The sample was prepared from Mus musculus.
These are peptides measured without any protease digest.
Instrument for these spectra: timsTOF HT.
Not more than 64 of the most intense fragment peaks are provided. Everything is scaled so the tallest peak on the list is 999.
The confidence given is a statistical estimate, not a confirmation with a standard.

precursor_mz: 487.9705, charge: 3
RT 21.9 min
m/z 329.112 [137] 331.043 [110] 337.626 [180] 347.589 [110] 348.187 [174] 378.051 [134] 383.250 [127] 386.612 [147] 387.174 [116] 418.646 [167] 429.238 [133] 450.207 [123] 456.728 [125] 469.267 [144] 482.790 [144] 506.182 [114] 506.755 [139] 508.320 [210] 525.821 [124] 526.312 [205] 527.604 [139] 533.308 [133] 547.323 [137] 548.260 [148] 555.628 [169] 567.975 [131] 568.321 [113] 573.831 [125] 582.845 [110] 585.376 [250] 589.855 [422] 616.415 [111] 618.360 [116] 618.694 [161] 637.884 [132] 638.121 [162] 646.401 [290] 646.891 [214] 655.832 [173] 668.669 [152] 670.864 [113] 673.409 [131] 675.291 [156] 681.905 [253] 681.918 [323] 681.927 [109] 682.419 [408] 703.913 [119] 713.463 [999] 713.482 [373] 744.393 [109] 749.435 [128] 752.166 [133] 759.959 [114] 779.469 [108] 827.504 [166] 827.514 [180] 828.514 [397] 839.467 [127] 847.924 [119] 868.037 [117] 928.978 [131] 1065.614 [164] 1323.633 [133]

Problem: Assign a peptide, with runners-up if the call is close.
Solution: VALLTHNPSLLRK (prob. 99%)

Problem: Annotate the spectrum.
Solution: THNP internal = 450.207 | y8 2+ = 482.790 | y9 2+ = 533.308 | y10 2+ = 589.855 | y5 = 616.415 | y11-NH3 2+ = 637.884 | y11 2+ = 646.401 | y12-NH3 2+ = 673.409 | y12 2+ = 681.918 | y12 2+ isotope = 682.419 | y6 = 713.463 | b7 = 749.435 | y7 = 827.514 | y9 = 1065.614

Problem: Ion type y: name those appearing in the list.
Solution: y5, y6, y7, y8, y9, y10, y11 and y12.

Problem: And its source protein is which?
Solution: Guanylate-binding protein 9 (Gbp9, Q8BTS3), residues 607 to 619.

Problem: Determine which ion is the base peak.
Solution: The ion y6 accounts for m/z 713.463: the last 6 residues (PSLLRK), charge 1+.

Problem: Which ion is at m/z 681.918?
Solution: The annotation at m/z 681.918 is y12 2+, which stands for the last 12 residues (ALLTHNPSLLRK), charge 2+.